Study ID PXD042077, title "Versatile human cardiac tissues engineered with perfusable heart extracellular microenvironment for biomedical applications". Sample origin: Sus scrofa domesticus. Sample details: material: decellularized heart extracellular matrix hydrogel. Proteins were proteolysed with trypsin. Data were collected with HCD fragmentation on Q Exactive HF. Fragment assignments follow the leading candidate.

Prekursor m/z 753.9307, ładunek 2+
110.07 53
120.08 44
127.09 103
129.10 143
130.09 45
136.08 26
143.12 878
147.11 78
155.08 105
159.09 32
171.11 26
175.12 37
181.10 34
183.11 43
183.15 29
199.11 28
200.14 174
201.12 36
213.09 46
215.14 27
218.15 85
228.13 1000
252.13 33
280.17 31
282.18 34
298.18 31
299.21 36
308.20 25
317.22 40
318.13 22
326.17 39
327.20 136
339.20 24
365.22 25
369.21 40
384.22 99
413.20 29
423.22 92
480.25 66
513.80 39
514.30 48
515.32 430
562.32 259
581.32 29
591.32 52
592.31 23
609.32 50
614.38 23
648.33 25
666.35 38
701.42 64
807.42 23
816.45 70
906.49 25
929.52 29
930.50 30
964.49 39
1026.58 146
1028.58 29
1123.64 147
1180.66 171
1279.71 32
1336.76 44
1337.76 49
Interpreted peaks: 127.09 is int GP-CO | 129.10 is y1-H2O | 130.09 is y1-NH3 | 143.12 is a1 | 147.11 is y1 | 155.08 is int GP | 171.11 is b1 | 181.10 is int PT-H2O | 199.11 is int PT | 200.14 is a2 | 201.12 is y2-NH3 | 218.15 is y2 | 228.13 is b2 | 252.13 is int GPP | 280.17 is int VPT-H2O | 298.18 is int VPT | 299.21 is a3 | 308.20 is int PPL | 317.22 is y3 | 326.17 is int PLD | 327.20 is b3 | 365.22 is int GPPL | 369.21 is int PTVA | 384.22 is b4 | 413.20 is int PLDS | 423.22 is int PPLD | 513.80 is y10^2 | 514.30 is y10^2+i | 515.32 is y5 | 562.32 is y11^2 | 609.32 is int PPLDSV | 614.38 is y6 | 701.42 is y7 | 816.45 is y8 | 929.52 is y9 | 1026.58 is y10 | 1123.64 is y11 | 1180.66 is y12 | 1279.71 is y13 | 1336.76 is y14 | 1337.76 is y14+i
Possible identities:
* [Carbamidomethyl]-IGVGPPLDSVPTVAK [0.90]
Mods: carbamidomethylation on the N-terminus
Formula: C68H115N17O21
Calculated mass: 1505.8453 Da
Mass error: +1.0 ppm
Matched intensity: 86%
Bond coverage: 13 of 14
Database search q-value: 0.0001